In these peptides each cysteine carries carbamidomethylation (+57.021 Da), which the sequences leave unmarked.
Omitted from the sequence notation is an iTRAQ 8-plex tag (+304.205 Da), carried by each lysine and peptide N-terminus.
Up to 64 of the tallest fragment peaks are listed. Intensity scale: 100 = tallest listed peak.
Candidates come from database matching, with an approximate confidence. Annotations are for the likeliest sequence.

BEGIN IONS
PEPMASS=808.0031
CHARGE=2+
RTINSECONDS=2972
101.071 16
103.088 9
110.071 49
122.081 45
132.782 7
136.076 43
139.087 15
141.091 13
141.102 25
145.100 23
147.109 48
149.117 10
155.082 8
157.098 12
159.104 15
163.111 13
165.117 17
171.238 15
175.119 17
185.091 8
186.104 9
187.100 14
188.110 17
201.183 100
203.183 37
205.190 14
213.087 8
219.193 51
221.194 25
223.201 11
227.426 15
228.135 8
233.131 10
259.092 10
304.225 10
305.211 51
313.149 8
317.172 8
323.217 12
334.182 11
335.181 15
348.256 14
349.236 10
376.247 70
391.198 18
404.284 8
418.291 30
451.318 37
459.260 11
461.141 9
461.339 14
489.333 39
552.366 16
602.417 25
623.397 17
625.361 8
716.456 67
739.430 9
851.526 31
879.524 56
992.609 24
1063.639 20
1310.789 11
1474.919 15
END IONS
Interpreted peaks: immonium Y at 136.076, tag ion at 305.211, a1 at 348.256, b1 at 376.247, internal LNY at 391.198, y1 at 451.318, a2 at 461.339, b2 at 489.333, y2 at 552.366, b3 at 602.417, y3 at 623.397, b4 at 716.456, a5 at 851.526, b5 at 879.524, b6 at 992.609, b7 at 1063.639
Candidate sequences:
1. AILNYIATK - very high, 99%
PTMs: only the fixed ones
Share of listed intensity explained: 38%
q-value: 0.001

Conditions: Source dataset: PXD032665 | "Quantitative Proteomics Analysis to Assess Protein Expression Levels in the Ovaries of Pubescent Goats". This sample is of Capra hircus origin. Sample conditions: strain: Anhui white goat; material: ovary; itraq mix: prepubertal and pubertal ovaries. Digestion of the proteins employed trypsin. Instrument | Q Exactive HF.